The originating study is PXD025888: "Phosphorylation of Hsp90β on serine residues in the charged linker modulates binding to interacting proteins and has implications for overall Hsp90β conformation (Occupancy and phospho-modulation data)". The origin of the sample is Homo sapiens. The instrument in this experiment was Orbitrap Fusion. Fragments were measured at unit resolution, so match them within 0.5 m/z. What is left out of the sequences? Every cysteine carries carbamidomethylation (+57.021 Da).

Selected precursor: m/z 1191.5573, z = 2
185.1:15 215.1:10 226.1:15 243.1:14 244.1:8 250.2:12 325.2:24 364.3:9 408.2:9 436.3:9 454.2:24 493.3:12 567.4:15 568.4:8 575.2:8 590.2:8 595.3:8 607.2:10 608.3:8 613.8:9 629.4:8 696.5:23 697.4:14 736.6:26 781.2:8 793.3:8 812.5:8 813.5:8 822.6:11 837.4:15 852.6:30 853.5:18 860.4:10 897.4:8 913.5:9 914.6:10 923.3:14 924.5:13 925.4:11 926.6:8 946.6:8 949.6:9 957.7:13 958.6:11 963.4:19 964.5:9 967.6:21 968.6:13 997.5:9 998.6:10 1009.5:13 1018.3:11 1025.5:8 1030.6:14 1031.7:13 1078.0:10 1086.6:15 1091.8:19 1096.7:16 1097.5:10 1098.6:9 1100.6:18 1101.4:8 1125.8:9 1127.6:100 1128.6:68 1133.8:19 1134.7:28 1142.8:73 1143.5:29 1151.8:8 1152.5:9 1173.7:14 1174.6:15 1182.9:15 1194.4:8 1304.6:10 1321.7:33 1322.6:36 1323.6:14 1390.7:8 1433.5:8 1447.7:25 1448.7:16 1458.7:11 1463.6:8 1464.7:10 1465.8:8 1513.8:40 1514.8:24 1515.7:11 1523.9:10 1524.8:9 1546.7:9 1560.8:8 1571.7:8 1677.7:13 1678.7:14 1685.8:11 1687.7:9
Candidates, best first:
1. IK[+8.0142]NENTEGS[+79.9663]PQEDGVELEGLK[+8.0142] - 0.95
Formula: C83[13C]12H157N22[15N]4O42P
Mass error: +1.3 ppm
Cleavages seen: 12 of 20
Protein match: DNA topoisomerase 2-alpha (TOP2A, P11388)
Residues: 1239-1259
Organism: Homo sapiens
Stretches of unproven order: I1-K2, N5-E7, G8-S9, P10-Q11, G14-V15, G19-K21
Assigned peaks:
prec-H3PO4^2 1142.8
y12 1321.7
y8 852.6
y14-H3PO4 1447.7
y3 325.2
y4 454.2
y6 696.5
y9 967.6
y8+i 853.5
y14-H3PO4+i 1448.7
y10 1096.7
prec-H2O^2 1182.9
y5 567.4
b7 837.4
y9+i 968.6
b2 250.2
b4 493.3
y9-H2O 949.6
y4-H2O 436.3
b3 364.3
y13-H3PO4 1390.7
b5-NH3 590.2